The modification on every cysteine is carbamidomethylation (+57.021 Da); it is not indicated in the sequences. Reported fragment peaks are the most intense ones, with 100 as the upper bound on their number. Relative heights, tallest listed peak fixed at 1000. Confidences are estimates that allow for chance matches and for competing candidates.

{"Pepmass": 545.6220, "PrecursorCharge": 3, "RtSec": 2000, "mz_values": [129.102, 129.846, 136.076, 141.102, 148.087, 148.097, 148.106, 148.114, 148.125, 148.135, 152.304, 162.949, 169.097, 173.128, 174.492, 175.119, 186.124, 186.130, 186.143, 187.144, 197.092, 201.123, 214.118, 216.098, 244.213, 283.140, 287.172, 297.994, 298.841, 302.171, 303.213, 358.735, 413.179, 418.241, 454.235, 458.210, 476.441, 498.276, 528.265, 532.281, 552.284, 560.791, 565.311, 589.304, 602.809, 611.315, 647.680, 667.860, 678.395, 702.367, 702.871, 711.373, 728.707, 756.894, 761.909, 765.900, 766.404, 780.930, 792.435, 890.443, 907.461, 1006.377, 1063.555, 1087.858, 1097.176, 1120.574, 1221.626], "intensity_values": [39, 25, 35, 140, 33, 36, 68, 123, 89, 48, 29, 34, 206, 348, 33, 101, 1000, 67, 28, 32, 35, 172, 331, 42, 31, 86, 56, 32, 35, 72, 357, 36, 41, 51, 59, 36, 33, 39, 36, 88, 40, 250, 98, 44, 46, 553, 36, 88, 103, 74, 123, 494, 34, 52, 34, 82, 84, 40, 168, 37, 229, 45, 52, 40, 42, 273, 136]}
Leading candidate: NVSLTGGVDNLFDKR
Estimated confidence: 99%
Modifications: none | Error: +1.1 ppm | Share of listed intensity explained: 72% | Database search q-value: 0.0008 | Species: Escherichia coli | Precursor neutral mass: 1633.844 Da
Ion assignments: a2 186.124, y11²⁺ 611.315, y13²⁺ 711.373, y2 303.213, int. SL-CO 173.128, b2 214.118, y10 1120.574, y10²⁺ 560.791, y7 907.461, int. SL 201.123, y6 792.435, y11 1221.626, y13-H2O²⁺ 13C 702.871, y5 678.395, y1 175.119, y4 565.311, y12²⁺ 667.860, y9²⁺ 532.281, b3-H2O 283.140, y13-H2O²⁺ 702.367, int. SLT 302.171, y7²⁺ 454.235, y9 1063.555, y3 418.241, int. TGG 216.098, y7-NH3 890.443, b2-NH3 197.092

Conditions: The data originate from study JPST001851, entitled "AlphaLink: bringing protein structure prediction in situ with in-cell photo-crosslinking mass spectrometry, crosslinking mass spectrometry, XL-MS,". This sample is of Escherichia coli origin. Photo-leucine labelled E. coli UV-crosslinked in cells; membrane enrichment, SDS-PAGE in-gel trypsin digestion, SCX then SEC fractionation; C18 nanoLC on Orbitrap Fusion Lumos, DDA, decision-tree HCD, Orbitrap MS2. The sample: run type: fraction series; strain: K12; material: cells; treatment: photo-leucine labelling and in-cell UV crosslinking; dose: 0.75 mM photo-leucine; time: 22 h growth; medium: M9 minimal medium with 0.2% glucose; extract: membrane fraction, crosslinked peptides enriched by SCX and SEC; fraction: SCX20_SEC6. The sample was digested using trypsin. Instrument used: Orbitrap Fusion Lumos.